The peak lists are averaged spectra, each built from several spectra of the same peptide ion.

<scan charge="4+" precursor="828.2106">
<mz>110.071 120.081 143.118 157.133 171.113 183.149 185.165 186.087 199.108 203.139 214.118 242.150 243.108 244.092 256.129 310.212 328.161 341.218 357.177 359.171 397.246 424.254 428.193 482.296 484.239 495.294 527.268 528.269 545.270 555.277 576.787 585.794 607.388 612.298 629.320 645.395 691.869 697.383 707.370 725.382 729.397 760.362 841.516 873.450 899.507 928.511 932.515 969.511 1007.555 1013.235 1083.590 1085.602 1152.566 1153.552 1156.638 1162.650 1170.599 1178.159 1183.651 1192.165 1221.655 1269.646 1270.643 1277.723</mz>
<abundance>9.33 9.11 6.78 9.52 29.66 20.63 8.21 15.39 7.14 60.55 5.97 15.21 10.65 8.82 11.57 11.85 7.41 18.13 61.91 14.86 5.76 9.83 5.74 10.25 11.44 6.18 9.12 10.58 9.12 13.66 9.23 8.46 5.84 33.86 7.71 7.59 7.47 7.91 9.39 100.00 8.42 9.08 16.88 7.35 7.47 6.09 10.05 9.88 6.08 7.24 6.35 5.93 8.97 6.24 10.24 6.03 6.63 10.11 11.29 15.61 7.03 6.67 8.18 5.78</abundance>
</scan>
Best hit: IGADPTGLPFNSVIALELHGGKPLSPLVNAGAIA
Confidence: good, 90%
Modifications: none
Formula: C151H245N39O44
Calculated mass: 3308.8133 Da
Cleavages seen: 9 of 33
Protein match: Glutaminase 1 (glsA1, P77454)
Protein positions: 89-122
Residues the ladder does not order: I1-G2, P5-T6, P9-F10, N11-V13, I14-A32, I33-A34
Peaks accounted for: 203.139 is y2; 171.113 is b2; 242.150 is b3; 357.177 is b4; 555.277 is b6; 612.298 is b7; 725.382 is b8; 969.511 is b10; 1269.646 is b13; 1162.650 is y24-NH3^2; 707.370 is b8-H2O; 1152.566 is b12-H2O; 1153.552 is b12-NH3; 143.118 is a2; 697.383 is a8; 186.087 is int(NA); 199.108 is int(PT); 214.118 is int(VN); 243.108 is int(NAG); 244.092 is int(GAD); 256.129 is int(PTG); 310.212 is int(PLV); 359.171 is int(PFN); 397.246 is int(SPLV); 424.254 is int(PLVN); 495.294 is int(PLVNA); 545.270 is int(PFNSV); 607.388 is int(PLSPLV); 110.071 is imm. H; 120.081 is imm. F; 1270.643 is b13 iso1

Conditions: Sample source (organism): Escherichia coli. The fragmentation method was HCD.